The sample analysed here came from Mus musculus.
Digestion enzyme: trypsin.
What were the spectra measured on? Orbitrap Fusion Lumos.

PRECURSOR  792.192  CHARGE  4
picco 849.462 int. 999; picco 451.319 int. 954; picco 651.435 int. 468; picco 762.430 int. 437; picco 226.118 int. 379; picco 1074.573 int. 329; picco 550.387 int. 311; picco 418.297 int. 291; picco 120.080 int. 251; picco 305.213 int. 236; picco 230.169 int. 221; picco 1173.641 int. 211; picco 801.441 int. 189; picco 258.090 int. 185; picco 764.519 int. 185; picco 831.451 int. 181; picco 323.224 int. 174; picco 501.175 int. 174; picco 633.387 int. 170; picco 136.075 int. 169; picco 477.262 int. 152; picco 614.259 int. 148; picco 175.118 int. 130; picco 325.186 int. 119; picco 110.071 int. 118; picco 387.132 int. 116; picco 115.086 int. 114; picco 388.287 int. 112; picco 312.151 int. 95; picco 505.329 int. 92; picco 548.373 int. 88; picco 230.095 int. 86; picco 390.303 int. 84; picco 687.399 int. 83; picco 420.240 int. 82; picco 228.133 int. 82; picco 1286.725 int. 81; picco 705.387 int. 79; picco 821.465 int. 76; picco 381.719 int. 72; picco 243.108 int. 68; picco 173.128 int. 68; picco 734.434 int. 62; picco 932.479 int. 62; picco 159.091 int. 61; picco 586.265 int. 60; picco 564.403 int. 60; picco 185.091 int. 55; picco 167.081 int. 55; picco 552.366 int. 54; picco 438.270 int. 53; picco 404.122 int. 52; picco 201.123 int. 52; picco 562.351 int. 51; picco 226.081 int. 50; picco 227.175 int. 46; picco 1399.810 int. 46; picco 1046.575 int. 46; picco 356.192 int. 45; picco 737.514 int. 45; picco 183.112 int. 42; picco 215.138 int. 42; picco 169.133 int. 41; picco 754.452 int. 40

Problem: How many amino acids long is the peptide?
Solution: It has 22 residues.

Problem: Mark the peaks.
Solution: 120.080: imm. F, 167.081: int. SP-H2O, 173.128: int. TV-CO, 183.112: int. TV-H2O, 185.091: int. SP, 201.123: int. TV, 215.138: int. LT, 226.118: int. PQ, 227.175: int. LL, 228.133: int. QV, 230.095: int. PC[+57.0215]-CO, 243.108: int. NQ, 258.090: int. PC[+57.0215], 305.213: tag ion, 325.186: int. PQV, 356.192: int. LNQ, 387.132: int. PC[+57.0215]E, 390.303: a1+, 404.122: int. C[+57.0215]EN, 418.297: b1+, 438.270: int. PQVL, 451.319: y1+, 501.175: int. PC[+57.0215]EN, 505.329: b2+, 550.387: y2+, 614.259: int. PC[+57.0215]ENL, 633.387: b3+, 651.435: y3+, 734.434: a4+, 762.430: b4+, 764.519: y4+, 821.465: a5+, 831.451: b5-H2O+, 849.462: b5+, 1046.575: a7+, 1074.573: b7+, 1173.641: b8+, 1286.725: b9+, 1399.810: b10+

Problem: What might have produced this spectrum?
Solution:
#1 [+304.2071]-LSQESPQVLLNQFPC[+57.0215]ENLLTVK[+304.2071] | 99%

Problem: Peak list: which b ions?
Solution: b1, b2, b3, b4, b5, b7, b8, b9 and b10.